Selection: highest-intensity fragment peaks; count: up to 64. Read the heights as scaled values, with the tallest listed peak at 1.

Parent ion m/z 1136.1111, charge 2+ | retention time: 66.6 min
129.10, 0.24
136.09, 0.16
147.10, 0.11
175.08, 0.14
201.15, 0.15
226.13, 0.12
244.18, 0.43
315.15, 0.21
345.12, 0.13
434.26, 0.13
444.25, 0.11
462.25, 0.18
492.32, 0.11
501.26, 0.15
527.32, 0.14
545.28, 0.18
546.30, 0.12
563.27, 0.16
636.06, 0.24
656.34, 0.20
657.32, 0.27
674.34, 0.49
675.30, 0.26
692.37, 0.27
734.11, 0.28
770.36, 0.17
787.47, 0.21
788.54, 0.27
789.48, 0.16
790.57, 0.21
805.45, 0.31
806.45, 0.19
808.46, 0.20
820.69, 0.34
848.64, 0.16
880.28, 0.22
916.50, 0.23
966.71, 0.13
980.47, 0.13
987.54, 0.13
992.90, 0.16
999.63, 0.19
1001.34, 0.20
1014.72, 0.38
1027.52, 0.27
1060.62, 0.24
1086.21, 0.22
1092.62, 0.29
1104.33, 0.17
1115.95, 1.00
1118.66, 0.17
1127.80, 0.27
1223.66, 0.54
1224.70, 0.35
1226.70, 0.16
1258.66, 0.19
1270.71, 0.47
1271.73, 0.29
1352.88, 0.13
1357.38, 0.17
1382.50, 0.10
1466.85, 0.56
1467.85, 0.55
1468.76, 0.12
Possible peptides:
- SLNFTEIPVPLHDGHITGVPK	almost certain
Theoretical neutral mass: 2270.2059 Da
Precursor mass error: +0.8 ppm
Matched intensity: 51%
Protein: Junctional cadherin 5-associated protein (Jcad, Q5DTX6)
Neutral mass: 2270.208 Da
Order not fixed by the main ion series: P8-V9, P10-L11, H12-D13, G14-I16, T17-V19
Peak identities: y1-H2O+ = 129.10, y1+ = 147.10, b2+ = 201.15, y2-H2O+ = 226.13, y2+ = 244.18, b3+ = 315.15, a4+ = 434.26, b4-H2O+ = 444.25, b4+ = 462.25, y5+ = 501.26, b5-H2O+ = 545.28, b5+ = 563.27, y12++ = 636.06, b6-H2O+ = 674.34, b6+ = 692.37, y14++ = 734.11, b7-H2O+ = 787.47, b7-NH3+ = 788.54, b7-NH3+ 13C = 789.48, y15++ or y8-H2O+ = 790.57, b7+ = 805.45, b7+ 13C = 806.45, y8+ = 808.46, b19++ = 1014.72, y10+ = 1060.62, y20++ = 1092.62, y12+ = 1270.71, y12+ 13C = 1271.73, y14+ = 1466.85, y14+ 13C = 1467.85

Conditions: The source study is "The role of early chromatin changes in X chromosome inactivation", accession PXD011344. Sample source (organism): Mus musculus. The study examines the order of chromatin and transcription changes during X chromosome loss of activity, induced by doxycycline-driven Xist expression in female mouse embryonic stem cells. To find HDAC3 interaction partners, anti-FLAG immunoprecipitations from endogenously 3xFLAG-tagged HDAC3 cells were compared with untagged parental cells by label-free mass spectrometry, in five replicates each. Conditions of this sample: strain: TX1072 female embryonic stem cell line or derived clone; material: embryonic stem cell nuclear extract; extract: anti-FLAG immunoprecipitation, on-bead digest. The peptides come from proteins digested with trypsin. MS2 spectra: HCD, acquired on Orbitrap Fusion. The fragment scans are low resolution (about ±0.5 m/z).